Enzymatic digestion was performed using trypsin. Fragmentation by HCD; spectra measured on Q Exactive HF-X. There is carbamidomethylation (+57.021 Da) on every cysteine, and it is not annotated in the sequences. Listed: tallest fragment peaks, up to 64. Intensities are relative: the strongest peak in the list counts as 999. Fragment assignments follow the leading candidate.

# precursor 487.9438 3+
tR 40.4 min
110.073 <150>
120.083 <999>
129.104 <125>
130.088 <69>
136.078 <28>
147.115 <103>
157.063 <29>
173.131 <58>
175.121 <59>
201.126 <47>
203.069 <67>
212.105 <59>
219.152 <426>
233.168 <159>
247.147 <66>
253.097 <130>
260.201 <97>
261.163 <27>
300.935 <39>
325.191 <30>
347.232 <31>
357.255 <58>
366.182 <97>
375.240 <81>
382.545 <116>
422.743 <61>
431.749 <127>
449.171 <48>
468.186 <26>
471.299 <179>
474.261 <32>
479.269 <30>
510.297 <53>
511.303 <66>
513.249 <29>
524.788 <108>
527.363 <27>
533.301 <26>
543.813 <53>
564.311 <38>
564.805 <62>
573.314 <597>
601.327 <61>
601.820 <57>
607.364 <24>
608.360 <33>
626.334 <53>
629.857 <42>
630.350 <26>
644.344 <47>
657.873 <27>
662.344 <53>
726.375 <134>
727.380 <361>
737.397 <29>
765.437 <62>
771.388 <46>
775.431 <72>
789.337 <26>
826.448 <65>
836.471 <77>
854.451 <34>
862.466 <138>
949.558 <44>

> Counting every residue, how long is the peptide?
The peptide has 12 residues.

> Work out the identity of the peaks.
y1 +K at 147.115 | y2 +L at 260.201 | y4 +PN at 471.299 | y5 +H at 608.360 | y6 +E at 737.397 | y7 +V at 836.471 | y8 +I at 949.558 | y9^2 +H at 543.813 | y10^2 +D at 601.327 | y11^2 +L at 657.873 | b2 +FL at 261.163 | b4 +DH at 513.249 | b5 +I at 626.334 | b7 +VE at 854.451 | y1-H2O at 129.104 | y1-NH3 at 130.088 | a2 at 233.168 | PNL internal at 325.191 | LDH internal at 366.182 | LDHI internal at 479.269 | Imm-H at 110.073 | Imm-F at 120.083

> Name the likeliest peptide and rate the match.
FLDHIVEHPNLK (probable, 90%)

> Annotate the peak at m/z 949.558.
The ion y8 gives the peak at m/z 949.558; it corresponds to the last 8 residues (IVEHPNLK), charge 1+.

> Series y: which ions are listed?
y1, y2, y4, y5, y6, y7, y8, y9, y10 and y11.

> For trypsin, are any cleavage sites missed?
No missed sites.

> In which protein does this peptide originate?
Alpha-keto-acid decarboxylase (CKN69_04060, A0A7Z8D0E1, Carnobacterium divergens), residues 31 to 42; the same sequence is also encoded elsewhere (other genes: 1).